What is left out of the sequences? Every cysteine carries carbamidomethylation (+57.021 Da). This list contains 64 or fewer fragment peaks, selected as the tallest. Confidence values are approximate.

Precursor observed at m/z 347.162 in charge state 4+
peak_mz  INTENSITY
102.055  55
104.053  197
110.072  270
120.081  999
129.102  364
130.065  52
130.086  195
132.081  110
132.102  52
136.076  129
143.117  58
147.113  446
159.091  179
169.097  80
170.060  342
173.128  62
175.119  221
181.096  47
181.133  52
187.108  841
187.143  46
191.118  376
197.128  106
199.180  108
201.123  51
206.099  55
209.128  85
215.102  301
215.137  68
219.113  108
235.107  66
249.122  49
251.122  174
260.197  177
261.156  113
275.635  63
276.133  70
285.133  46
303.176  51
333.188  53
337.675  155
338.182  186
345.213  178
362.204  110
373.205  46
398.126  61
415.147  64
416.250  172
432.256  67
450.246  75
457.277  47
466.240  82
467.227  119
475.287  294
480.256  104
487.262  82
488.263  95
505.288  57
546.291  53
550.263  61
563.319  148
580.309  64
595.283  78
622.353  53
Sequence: FHEEGVHPDYR
Estimated confidence: 90%
Not ruled out: none close
Molecular formula: C62H84N18O19
Theoretical neutral mass: 1384.6160 Da
Matched intensity: 22%
Neutral mass: 1384.619 Da
Order not fixed by the main ion series: F1-H2, E3-H7, P8-D9
What each peak is:
immonium F: 120.081
immonium H: 110.072
y1: 175.119
y2: 338.182
immonium Y: 136.076
y4++: 275.635
y4: 550.263
immonium E: 102.055
b2: 285.133

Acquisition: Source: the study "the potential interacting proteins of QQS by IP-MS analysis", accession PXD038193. Sample source (organism): Arabidopsis thaliana. The study looks for proteins that interact with QQS in Arabidopsis anthers at flower stages 12-15. Anthers from plants overexpressing tagged QQS (35S:QQS-Flag or 35S:QQS-GFP) and from wild type were immunoprecipitated with anti-FLAG or anti-GFP and analysed by MS. Wild type serves as the background control for each tag. Sample details: material: anthers; time: flower stage 12-15; genotype: QQS overexpression (35S:QQS-Flag); extract: anti-FLAG immunoprecipitation. Peptides were produced with trypsin as the protease. Mass spectrometer LTQ, fragmentation HCD.